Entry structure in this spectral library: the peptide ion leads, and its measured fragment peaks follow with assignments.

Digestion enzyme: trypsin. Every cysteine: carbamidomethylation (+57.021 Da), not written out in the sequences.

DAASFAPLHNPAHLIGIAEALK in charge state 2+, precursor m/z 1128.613
159.077 = 18 (a2)
169.098 = 15 (int. AP)
175.119 = 39
183.148 = 17
187.072 = 29 (b2)
201.087 = 22 (int. AE)
213.087 = 22
242.148 = 14 (int. GIA)
244.092 = 15
252.109 = 14 (int. HN)
258.107 = 27 (b3)
260.196 = 22 (y2)
272.124 = 19 (int. AEA)
283.140 = 12 (int. NPA)
312.049 = 37
327.129 = 36 (b4-H2O)
330.061 = 72
331.234 = 27 (y3)
345.140 = 32 (b4)
379.715 = 20
403.162 = 24
424.210 = 15
428.038 = 24
474.197 = 67 (b5-H2O)
508.002 = 28
531.317 = 49 (y5)
604.956 = 14
651.322 = 22
701.420 = 60 (y7)
722.368 = 21
847.992 = 18
910.437 = 20 (b9)
1024.501 = 60 (b10)
1209.589 = 19
1232.747 = 100 (y12)
1329.636 = 94 (b13)
1434.772 = 22
1522.780 = 20
1612.828 = 40 (b16)
1693.980 = 18 (y16)
Confidence: firm